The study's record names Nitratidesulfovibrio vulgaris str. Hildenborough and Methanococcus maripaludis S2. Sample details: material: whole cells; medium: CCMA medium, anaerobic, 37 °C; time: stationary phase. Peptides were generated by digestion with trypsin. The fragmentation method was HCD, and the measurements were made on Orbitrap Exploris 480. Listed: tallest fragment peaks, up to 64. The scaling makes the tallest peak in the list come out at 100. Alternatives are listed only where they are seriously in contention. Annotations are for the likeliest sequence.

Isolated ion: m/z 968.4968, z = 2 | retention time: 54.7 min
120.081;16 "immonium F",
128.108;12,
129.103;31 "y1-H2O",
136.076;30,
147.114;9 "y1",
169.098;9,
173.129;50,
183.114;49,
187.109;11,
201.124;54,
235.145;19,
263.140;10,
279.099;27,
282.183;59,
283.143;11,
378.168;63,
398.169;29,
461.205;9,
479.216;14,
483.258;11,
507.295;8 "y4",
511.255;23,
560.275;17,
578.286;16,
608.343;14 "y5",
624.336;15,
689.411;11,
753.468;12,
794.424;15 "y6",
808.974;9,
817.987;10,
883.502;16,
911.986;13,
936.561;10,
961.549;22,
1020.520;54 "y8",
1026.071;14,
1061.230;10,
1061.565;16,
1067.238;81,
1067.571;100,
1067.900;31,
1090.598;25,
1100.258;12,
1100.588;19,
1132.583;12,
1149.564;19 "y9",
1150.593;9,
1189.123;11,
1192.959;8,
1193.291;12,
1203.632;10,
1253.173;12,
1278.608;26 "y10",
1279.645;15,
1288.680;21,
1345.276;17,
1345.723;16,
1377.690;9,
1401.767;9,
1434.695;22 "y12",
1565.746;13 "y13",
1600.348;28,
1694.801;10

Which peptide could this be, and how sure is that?
* LKEMGVEEPEWTNFVK	probable

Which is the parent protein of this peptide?
Small ribosomal subunit protein eS19 (rps19e, Q6M0W2, Methanococcus maripaludis), residues 20 to 35.

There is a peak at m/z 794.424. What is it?
m/z 794.424 represents y6, namely the last 6 residues (WTNFVK), charge 1+.

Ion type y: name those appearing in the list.
y1, y4, y5, y6, y8, y9, y10, y12 and y13.

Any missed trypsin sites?
Missed cleavages: 1; C-terminal to K2.